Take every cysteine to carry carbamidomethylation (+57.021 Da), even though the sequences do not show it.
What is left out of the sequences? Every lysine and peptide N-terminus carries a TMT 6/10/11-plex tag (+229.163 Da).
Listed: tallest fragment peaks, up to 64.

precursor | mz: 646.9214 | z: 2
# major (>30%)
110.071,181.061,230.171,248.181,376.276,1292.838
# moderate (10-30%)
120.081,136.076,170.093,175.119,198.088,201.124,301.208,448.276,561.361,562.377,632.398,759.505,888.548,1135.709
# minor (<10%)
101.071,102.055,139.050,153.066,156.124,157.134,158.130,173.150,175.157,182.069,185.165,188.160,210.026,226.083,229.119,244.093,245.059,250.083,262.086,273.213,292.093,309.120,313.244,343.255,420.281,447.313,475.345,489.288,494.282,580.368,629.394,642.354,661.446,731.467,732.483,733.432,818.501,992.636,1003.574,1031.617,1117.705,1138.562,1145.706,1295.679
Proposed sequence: AFLAVSVK (99%)
Chemical formula: C56[13C]8H107N11[15N]2O14
Matched intensity: 42%
Observed mass: 1291.828 Da
Marked peaks: 376.276: y1, 475.345: y2, 562.377: y3, 661.446: y4, 732.483: y5, 992.636: y7, 301.208: b1, 448.276: b2, 561.361: b3, 632.398: b4, 731.467: b5, 818.501: b6, 273.213: a1, 420.281: a2, 1292.838: prec, 120.081: F immonium, 230.171: intact tag

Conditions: Sample source (organism): Homo sapiens. Sample details: material: esophageal biopsy; multiplexed: Barrett's esophagus, paired adjacent normal and non-Barrett's control biopsies. Digestion of the proteins employed trypsin. The mass spectrometer was Q Exactive HF-X. Note that fragments of known charge are reported as if singly charged.